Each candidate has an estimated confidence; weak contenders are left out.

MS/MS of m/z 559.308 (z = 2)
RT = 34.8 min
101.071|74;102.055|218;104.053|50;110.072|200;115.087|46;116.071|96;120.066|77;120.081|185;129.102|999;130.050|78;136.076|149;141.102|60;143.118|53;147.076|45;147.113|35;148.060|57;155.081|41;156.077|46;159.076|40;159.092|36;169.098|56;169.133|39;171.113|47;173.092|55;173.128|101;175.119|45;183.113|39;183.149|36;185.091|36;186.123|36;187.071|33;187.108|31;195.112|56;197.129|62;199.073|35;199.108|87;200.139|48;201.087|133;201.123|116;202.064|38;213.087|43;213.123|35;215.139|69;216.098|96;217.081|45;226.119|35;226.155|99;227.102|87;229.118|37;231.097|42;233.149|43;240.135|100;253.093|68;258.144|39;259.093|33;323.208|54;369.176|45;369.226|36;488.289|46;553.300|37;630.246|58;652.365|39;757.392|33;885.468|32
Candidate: EKEALVSQLT, probability 0.90
Modified residues: none
Chemical formula: C48H84N12O18
Intensity explained: 16%
Backbone bonds with an ion: 3 of 9
Neutral mass: 1116.601 Da
Residues whose order the peaks leave open: E1-K2, E3-Q8
Peaks accounted for:
101.071|74 = immonium Q;102.055|218 = a1;104.053|50 = ?;110.072|200 = ?;115.087|46 = ?;116.071|96 = ?;120.066|77 = y1;120.081|185 = ?;129.102|999 = ?;130.050|78 = ?;136.076|149 = ?;141.102|60 = ?;143.118|53 = ?;147.076|45 = ?;147.113|35 = ?;148.060|57 = ?;155.081|41 = ?;156.077|46 = ?;159.076|40 = ?;159.092|36 = ?;169.098|56 = ?;169.133|39 = ?;171.113|47 = ?;173.092|55 = ?;173.128|101 = ?;175.119|45 = ?;183.113|39 = ?;183.149|36 = ?;185.091|36 = ?;186.123|36 = ?;187.071|33 = ?;187.108|31 = ?;195.112|56 = ?;197.129|62 = ?;199.073|35 = ?;199.108|87 = ?;200.139|48 = ?;201.087|133 = ?;201.123|116 = ?;202.064|38 = ?;213.087|43 = ?;213.123|35 = ?;215.139|69 = y2-H2O;216.098|96 = ?;217.081|45 = ?;226.119|35 = ?;226.155|99 = ?;227.102|87 = ?;229.118|37 = ?;231.097|42 = ?;233.149|43 = y2;240.135|100 = b2-H2O;253.093|68 = ?;258.144|39 = b2;259.093|33 = ?;323.208|54 = ?;369.176|45 = b3-H2O;369.226|36 = ?;488.289|46 = ?;553.300|37 = b5-H2O;630.246|58 = ?;652.365|39 = b6-H2O;757.392|33 = ?;885.468|32 = b8

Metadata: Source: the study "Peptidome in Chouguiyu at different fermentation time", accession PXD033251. Sample: Siniperca chuatsi. Sample conditions: material: fermented fish (Chouguiyu); treatment: spontaneous fermentation; time: 8 days fermentation; extract: peptide extract (0.01 M HCl, ethanol deproteinised). The spectra come from peptides that were not subjected to protease digestion. Mass spectrometer Q Exactive HF, fragmentation HCD.